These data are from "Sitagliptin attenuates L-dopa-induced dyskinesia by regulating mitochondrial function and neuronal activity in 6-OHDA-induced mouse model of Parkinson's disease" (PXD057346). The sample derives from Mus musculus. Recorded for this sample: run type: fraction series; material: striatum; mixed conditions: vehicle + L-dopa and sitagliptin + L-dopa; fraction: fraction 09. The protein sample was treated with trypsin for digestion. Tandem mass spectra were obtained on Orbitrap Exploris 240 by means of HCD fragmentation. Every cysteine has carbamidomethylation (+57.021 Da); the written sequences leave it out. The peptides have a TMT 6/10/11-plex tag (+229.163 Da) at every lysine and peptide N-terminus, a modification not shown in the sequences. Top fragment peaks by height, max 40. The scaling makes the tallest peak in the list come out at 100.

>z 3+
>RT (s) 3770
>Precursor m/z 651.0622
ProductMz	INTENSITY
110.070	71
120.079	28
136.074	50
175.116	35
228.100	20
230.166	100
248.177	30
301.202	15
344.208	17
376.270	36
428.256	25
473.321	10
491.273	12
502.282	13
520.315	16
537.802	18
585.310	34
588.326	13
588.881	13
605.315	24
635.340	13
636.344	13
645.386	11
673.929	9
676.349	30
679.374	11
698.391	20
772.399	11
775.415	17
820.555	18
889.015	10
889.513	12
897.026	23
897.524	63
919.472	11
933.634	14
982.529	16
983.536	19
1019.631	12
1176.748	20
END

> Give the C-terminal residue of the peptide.
Lysine (K)

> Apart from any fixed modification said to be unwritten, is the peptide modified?
Modifications to report: none.

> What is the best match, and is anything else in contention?
NFNAVGSVLSKK (confidence 0.99)

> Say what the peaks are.
376.270 [y1]; 820.555 [y3]; 933.634 [y4]; 1176.748 [y7]; 588.881 [y7^2]; 673.929 [y9^2]; 344.208 [b1]; 491.273 [b2]; 605.315 [b3]; 676.349 [b4]; 775.415 [b5]; 919.472 [b7]; 645.386 [precursor-NH3^3]; 120.079 [immonium F]; 230.166 [tag ion]

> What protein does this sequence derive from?
Vacuolar protein sorting-associated protein 33A (Vps33a, Q9D2N9), residues 305 to 316.